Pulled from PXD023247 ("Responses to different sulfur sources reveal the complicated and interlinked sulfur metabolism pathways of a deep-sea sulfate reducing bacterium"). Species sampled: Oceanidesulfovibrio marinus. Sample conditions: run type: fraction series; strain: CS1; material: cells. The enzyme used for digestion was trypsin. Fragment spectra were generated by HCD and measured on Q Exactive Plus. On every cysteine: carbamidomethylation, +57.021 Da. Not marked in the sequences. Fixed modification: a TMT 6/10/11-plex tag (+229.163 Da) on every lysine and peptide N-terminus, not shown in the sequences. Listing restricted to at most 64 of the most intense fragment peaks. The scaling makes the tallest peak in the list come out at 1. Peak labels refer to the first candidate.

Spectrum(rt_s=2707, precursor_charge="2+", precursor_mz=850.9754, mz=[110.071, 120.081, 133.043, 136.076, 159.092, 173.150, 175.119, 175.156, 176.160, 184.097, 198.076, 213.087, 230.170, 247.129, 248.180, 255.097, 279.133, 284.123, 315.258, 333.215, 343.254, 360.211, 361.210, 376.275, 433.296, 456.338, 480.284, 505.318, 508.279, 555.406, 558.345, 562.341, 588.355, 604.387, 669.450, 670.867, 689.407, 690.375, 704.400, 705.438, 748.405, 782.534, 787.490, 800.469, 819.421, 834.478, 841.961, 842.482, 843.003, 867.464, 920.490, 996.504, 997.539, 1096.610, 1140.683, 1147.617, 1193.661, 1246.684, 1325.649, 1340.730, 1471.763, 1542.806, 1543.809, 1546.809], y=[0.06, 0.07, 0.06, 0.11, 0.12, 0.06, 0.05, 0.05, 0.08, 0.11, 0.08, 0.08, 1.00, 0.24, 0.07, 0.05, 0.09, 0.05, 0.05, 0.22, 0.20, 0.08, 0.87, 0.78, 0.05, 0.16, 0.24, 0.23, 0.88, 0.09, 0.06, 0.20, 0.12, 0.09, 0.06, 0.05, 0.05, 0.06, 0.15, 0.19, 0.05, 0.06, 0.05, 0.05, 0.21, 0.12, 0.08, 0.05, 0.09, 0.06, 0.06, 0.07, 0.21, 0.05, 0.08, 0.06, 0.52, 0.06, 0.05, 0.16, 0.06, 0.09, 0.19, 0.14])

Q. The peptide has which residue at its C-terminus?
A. Residue: lysine (K).

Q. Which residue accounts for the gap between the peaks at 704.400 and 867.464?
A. Observed 163.064, residue mass 163.063, matched to tyrosine (Y).

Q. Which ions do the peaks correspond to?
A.
- y1 +K, 376.275
- y2 +E, 505.318
- y3 +V, 604.387
- y4 +T, 705.438
- y5 +E, 834.478
- y6 +Y, 997.539
- y7 +V, 1096.610
- y8 +P, 1193.661
- y9 +F, 1340.730
- y9^2+, 670.867
- b1 +M, 361.210
- b2 +F, 508.279
- b4 +PV, 704.400
- b5 +Y, 867.464
- b6 +E, 996.504
- a1, 333.215
- a2, 480.284
- precursor-H2O^2+, 841.961
- imm F, 120.081
- imm Y, 136.076
- tag ion, 230.170

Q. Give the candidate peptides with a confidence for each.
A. MFPVYETVEK
Estimated probability: 0.99
Other candidates: -
Probable second peptide in the scan: SLQLEIVTPDK (2+, m/z 851.02): b3 558.345, y3 588.355, y4 689.407, b5 800.469